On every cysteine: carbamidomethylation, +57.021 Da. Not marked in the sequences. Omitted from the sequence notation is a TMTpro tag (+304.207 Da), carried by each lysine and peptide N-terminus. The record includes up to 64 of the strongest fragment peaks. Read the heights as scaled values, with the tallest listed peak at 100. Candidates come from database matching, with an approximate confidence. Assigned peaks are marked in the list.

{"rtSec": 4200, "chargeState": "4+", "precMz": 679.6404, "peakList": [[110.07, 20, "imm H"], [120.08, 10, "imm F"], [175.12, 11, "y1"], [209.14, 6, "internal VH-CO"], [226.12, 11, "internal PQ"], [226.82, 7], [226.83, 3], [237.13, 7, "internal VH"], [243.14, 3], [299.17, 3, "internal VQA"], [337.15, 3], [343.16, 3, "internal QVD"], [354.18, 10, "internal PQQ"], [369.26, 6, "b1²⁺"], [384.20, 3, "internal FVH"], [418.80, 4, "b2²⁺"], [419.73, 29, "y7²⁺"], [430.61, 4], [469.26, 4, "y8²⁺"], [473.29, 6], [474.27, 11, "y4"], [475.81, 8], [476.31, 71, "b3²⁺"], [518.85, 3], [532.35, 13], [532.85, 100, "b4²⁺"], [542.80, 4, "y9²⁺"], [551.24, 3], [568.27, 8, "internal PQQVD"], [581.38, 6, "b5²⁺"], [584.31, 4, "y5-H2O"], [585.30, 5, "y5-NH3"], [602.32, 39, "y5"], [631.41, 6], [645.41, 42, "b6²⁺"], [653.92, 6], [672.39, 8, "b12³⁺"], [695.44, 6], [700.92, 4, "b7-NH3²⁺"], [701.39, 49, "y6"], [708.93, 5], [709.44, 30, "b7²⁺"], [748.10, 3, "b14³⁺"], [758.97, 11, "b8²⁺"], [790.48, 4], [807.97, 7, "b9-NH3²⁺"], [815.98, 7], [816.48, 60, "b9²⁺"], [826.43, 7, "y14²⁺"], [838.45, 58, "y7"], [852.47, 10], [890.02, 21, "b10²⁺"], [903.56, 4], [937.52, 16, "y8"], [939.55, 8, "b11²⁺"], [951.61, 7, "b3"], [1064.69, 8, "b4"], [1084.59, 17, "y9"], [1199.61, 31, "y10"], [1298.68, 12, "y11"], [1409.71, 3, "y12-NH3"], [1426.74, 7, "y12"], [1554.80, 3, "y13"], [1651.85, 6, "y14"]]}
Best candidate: KVDLPQQVDFVHVQAVER
Confidence: confident, 99%
Modified residues: only the fixed ones
Elemental formula: C110[13C]14H201N29[15N]4O34
Precursor error: -1.5 ppm
Explained intensity: 89%
Bond coverage: 15 of 17
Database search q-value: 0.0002
Taxon: Bdellovibrio bacteriovorus
Precursor neutral mass: 2714.532 Da
Order not fixed by the main ion series: A15-E17

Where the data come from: Sample from Bdellovibrio bacteriovorus HD100. The sample: strain: HD100 and K-12 MG1655; material: cell pellet; genotype: wild type; medium: Ca/HEPES buffer. Digested with trypsin. The spectra were recorded on Orbitrap Fusion Lumos.